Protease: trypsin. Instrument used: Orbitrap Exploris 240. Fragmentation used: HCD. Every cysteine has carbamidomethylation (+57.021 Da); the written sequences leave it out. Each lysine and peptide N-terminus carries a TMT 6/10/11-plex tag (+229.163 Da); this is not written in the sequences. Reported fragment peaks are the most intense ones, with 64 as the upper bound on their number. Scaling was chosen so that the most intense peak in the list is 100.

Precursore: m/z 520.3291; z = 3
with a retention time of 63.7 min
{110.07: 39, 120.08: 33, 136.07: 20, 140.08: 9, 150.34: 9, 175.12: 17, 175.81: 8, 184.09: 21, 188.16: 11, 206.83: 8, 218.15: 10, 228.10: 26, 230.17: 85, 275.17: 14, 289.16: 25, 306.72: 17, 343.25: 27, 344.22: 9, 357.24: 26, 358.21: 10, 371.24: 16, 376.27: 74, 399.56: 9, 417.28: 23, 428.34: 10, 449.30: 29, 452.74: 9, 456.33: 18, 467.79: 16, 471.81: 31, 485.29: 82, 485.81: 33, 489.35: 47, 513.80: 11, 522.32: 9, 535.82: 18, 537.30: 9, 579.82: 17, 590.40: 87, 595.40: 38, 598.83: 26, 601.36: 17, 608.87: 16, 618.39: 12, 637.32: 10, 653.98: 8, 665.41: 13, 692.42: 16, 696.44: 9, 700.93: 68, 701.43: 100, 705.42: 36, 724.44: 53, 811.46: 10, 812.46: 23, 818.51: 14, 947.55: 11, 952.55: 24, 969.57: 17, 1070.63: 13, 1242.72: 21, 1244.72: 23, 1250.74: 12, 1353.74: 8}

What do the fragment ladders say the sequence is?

Precursor m/z 520.3291 at 3+ works out to 1557.965 Da neutral mass.

y ladder, starting at 19.018 for water plus a proton, read from the C-terminus:
y1 376.27: +357.25 = K(+229.16)
y2 489.35: +113.08 = L/I
y3 590.40: +101.05 = T
y4 705.42: +115.02 = D
y5 818.51: +113.09 = L/I
y6 947.55: +129.04 = E
Step from the last y ion to MH+: 611.42 = residues left unassigned

b series | from N-terminus | start H+ (1.007):
b1 343.25: +342.24 = L/I with the terminal +229.16
b2 456.33: +113.08 = L/I
b(n) 969.57: +513.24 = residues left unassigned
b(n) 1070.63: +101.06 = T
Gap from the last b ion to MH+ - H2O: 470.33 = perhaps K(+229.16) + L/I (order unknown)

Between the cleavages of b 456.33 and y 947.55, by the precursor mass: 156.10 = R

The peptide comes out as LIREIDTLK, calculated mass 1557.986 Da. The steps do not tell L from I, so the letters chosen there are not shown by the ladders.

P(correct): 99%
Fragment assignments: whole tag (230.17); b3++ (306.72); b1+ (343.25); b4++ (371.24); y1+ (376.27); a2+ (428.34); b2+ (456.33); b6++ (485.29); y2+ (489.35); b7++ (535.82); y3+ (590.40); b3-NH3+ (595.40); y8++ (608.87); y4+ (705.42); b4-NH3+ (724.44); y5+ (818.51); y6+ (947.55); b6-NH3+ (952.55); b6+ (969.57); b7+ (1070.63)